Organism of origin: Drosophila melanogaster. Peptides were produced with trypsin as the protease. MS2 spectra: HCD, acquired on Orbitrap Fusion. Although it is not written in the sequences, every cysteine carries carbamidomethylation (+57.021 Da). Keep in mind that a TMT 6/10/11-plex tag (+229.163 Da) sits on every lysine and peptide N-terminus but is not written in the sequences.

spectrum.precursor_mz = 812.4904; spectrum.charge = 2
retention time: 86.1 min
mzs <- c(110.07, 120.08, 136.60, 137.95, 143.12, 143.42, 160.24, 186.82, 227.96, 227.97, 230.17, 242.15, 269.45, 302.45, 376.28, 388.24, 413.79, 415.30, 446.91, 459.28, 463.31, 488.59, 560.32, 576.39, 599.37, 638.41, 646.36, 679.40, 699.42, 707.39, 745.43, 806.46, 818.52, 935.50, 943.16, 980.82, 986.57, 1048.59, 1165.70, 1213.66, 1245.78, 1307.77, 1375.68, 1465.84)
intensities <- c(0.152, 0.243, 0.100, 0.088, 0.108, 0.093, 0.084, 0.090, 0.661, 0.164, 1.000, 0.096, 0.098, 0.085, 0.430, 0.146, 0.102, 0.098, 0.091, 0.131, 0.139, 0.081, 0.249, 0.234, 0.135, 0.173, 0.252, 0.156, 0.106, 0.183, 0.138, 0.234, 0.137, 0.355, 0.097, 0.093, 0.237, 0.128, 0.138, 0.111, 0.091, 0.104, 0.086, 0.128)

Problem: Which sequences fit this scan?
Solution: SAATFVEILSK, probability 99%

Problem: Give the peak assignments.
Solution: 120.08 immonium F | 230.17 intact tag | 376.28 y1 | 388.24 b2 | 459.28 b3 | 463.31 y2 | 560.32 b4 | 576.39 y3 | 679.40 a5 | 707.39 b5 | 806.46 b6 | 818.52 y5 | 935.50 b7 | 1048.59 b8 | 1165.70 y8 | 1307.77 y10

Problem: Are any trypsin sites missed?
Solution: No missed cleavages.

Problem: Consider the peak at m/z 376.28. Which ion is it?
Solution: The peak at m/z 376.28 belongs to y1, i.e. the last residue (K), charge 1+.

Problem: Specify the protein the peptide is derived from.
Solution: Dynein heavy chain, cytoplasmic (Dhc64C, P37276), residues 864 to 874.

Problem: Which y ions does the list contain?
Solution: y1, y2, y3, y5, y8 and y10.